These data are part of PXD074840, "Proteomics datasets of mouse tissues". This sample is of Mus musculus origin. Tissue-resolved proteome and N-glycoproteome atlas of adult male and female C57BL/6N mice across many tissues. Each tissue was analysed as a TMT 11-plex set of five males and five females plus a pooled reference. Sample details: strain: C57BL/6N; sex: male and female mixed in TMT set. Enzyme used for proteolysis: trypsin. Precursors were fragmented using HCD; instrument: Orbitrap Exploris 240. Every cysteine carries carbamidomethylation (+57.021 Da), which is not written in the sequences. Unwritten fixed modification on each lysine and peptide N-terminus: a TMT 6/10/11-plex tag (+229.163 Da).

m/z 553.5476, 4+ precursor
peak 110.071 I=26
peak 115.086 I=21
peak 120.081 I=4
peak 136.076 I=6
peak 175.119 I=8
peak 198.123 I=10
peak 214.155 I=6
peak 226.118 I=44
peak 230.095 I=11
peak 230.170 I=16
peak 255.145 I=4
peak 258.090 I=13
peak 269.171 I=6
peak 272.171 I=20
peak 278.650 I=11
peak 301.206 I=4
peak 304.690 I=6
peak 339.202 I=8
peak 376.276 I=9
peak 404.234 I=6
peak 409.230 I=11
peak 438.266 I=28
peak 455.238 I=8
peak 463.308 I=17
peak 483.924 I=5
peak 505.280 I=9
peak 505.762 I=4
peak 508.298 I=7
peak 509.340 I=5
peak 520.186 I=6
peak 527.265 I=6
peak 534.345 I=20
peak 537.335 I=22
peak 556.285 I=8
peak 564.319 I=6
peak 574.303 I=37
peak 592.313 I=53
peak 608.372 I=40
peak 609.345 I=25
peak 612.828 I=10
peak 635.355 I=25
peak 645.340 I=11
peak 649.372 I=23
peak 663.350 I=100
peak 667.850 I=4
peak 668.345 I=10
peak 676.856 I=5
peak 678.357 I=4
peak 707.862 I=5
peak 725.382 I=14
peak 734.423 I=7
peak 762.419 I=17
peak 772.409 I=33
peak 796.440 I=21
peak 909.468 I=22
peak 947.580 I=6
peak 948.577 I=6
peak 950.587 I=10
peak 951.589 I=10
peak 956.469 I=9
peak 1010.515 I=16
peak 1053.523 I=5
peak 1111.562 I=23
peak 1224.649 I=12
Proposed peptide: SSTSAVPQITTHYTVHPR (99%)
Precursor error: -1.5 ppm; Share of listed intensity explained: 66%; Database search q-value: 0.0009; Source protein: Electron transfer flavoprotein-ubiquinone oxidoreductase, mitochondrial (Etfdh, Q921G7); Precursor neutral mass: 2210.161 Da; Specificity: one end was not made by the enzyme; Residues the ladder does not order: S1-S2
Fragment annotation: y1 175.119 | y2 272.171 | y3 409.230 | y4 508.298 | y5 609.345 | y6 772.409 | y7 909.468 | y7(2+) 455.238 | y8 1010.515 | y8(2+) 505.762 | y9 1111.562 | y9(2+) 556.285 | y10 1224.649 | y10(2+) 612.828 | y11(2+) 676.856 | y12(2+) 725.382 | y12(3+) 483.924 | b2 404.234 | b3 505.280 | b4 592.313 | b5 663.350 | b6 762.419 | y2-17 255.145 | y11-18(2+) 667.850 | y11-17(2+) 668.345 | b4-18 574.303 | b5-18 645.340 | a4 564.319 | a5 635.355 | a6 734.423 | int(PQ-28) 198.123 | int(PQ) 226.118 | int(PQI) 339.202 | int(PQITTH) 678.357 | immonium H 110.071 | immonium Y 136.076 | tag ion 230.170